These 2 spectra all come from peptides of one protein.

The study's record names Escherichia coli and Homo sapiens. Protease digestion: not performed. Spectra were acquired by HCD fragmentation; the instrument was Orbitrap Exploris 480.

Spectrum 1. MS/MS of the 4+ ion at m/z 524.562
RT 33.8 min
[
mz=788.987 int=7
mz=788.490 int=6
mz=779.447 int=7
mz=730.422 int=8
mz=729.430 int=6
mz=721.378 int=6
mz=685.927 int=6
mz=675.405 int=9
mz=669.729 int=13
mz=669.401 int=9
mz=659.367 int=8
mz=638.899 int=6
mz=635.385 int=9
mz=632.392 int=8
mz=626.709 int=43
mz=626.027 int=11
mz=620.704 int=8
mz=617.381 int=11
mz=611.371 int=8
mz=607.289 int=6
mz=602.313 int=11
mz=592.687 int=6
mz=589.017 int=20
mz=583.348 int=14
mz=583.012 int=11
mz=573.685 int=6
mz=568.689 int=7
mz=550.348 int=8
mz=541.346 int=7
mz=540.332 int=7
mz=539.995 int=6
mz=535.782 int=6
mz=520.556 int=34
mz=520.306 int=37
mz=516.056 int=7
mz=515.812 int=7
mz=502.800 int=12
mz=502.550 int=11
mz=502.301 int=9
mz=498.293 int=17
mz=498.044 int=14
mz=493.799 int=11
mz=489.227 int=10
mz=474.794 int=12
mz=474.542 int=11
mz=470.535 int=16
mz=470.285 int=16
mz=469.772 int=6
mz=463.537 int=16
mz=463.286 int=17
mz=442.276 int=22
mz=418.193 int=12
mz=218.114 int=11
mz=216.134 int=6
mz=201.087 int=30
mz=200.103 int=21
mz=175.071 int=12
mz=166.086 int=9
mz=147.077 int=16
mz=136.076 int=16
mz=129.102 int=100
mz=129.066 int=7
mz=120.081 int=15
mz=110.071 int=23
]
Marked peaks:
| m/z | ion |
|---|---|
| 218.114 | y2 |
| 502.800 | y18^4 |
| 175.071 | b2 |
| 418.193 | b4 |
| 489.227 | b5 |
| 602.313 | b6 |
| 730.422 | b7 |
| 493.799 | b9^2 |
| 550.348 | b10^2 |
| 685.927 | b13^2 |
| 589.017 | b16^3 |
| 626.709 | b17^3 |
| 669.401 | b18^3 |
| 200.103 | y2-H2O |
| 201.087 | y2-NH3 |
| 541.346 | b10-H2O^2 |
| 147.077 | a2 |
| 520.306 | precursor-NH3^4 |
| 110.071 | Imm-H |
| 520.556 | precursor-NH3^4 M+1 |
ID: SSKDAIKKKLTGIKHELQA
P(correct): 99%

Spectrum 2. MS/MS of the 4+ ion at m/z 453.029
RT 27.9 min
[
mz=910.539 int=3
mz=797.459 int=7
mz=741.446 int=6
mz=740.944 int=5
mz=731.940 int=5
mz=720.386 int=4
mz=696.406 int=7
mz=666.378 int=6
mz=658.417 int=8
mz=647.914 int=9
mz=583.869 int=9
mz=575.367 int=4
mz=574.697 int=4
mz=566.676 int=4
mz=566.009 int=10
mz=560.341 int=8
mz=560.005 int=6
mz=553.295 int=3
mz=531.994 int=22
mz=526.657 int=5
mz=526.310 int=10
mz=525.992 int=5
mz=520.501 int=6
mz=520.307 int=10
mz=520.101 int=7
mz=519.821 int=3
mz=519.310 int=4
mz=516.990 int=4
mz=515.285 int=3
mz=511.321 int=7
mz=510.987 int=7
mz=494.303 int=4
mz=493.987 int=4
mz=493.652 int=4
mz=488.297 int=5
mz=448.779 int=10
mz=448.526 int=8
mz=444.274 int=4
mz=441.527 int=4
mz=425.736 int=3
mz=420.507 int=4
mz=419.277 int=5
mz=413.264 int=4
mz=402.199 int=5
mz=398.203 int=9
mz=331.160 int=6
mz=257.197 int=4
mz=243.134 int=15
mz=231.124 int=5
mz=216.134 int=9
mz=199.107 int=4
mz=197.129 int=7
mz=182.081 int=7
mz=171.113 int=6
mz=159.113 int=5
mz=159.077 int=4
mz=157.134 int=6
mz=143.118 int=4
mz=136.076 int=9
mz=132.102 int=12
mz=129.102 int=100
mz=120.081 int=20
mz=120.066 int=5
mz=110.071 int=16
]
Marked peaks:
| m/z | ion |
|---|---|
| 132.102 | y1 |
| 398.203 | y3 |
| 696.406 | y6 |
| 797.459 | y7 |
| 910.539 | y8 |
| 519.821 | y9^2 |
| 583.869 | y10^2 |
| 647.914 | y11^2 |
| 493.652 | y13^3 |
| 531.994 | y14^3 |
| 574.697 | y15^3 |
| 216.134 | b2 |
| 331.160 | b3 |
| 402.199 | b4 |
| 515.285 | b5 |
| 516.990 | b14^3 |
| 560.005 | b15^3 |
| 243.134 | y2-H2O |
| 199.107 | b2-NH3 |
| 448.526 | precursor-H2O^4 |
| 448.779 | precursor-NH3^4 |
| 110.071 | Imm-H |
| 493.987 | y13^3 M+1 |
| 560.341 | b15^3 M+1 |
ID: SKDAIKKKLTGIKHEL
P(correct): 99%

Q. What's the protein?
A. Cofilin-1 (CFL1, P23528, Homo sapiens).

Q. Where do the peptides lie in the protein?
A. SSKDAIKKKLTGIKHELQA (119-137), SKDAIKKKLTGIKHEL (120-135).

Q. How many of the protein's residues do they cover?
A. The peptides cover 19 of the 166 residues, i.e. 11%.